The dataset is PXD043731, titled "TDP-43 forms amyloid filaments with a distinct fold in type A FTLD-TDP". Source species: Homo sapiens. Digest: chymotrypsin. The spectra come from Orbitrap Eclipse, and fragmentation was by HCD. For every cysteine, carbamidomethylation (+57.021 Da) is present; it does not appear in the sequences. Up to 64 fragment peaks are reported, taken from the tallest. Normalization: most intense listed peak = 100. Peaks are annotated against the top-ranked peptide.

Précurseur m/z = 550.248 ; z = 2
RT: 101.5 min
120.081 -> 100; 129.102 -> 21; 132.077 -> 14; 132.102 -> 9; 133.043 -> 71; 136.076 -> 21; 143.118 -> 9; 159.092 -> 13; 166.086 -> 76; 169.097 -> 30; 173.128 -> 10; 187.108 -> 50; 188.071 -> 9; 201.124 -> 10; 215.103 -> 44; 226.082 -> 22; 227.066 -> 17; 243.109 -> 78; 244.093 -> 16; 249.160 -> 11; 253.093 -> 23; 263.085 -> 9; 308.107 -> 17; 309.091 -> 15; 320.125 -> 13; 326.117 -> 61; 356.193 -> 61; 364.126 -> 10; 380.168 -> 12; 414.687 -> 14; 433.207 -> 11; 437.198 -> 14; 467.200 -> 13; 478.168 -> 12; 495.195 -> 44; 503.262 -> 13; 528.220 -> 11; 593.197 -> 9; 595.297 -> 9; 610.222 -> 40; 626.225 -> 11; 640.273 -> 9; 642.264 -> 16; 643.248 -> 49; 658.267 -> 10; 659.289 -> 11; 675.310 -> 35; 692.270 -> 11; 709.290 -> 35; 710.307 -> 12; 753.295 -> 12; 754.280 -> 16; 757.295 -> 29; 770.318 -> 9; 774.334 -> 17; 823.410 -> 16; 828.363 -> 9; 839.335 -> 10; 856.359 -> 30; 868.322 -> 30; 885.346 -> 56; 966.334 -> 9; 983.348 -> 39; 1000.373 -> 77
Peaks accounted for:
120.081,Imm-F
133.043,Imm-C(cam)
166.086,y1
226.082,b2-NH3
243.109,b2
308.107,y2-H2O
320.125,internal FGD
326.117,y2
356.193,b3
433.207,internal LFGD
503.262,b4
675.310,b6
Candidate: NQLFGDVCF [0.99]
Mods: only the fixed ones; Formula: C49H70N12O15S; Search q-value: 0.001